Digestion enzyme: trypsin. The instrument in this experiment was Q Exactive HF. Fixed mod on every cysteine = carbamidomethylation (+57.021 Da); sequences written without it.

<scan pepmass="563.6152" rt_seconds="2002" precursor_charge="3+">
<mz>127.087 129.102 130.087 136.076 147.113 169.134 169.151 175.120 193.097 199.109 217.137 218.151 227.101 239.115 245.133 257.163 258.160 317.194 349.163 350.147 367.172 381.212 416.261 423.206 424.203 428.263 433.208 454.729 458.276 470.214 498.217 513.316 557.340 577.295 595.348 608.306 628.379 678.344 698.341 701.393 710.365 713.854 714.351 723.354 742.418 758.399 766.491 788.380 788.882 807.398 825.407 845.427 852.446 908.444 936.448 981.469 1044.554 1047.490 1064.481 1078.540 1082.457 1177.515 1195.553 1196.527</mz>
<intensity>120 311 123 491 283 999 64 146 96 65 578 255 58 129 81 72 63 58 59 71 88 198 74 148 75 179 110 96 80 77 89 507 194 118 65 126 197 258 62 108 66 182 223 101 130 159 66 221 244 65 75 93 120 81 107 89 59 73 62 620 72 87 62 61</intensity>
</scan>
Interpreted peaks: none made
Suggested sequence: no reliable match
Precursor neutral mass: 1687.824 Da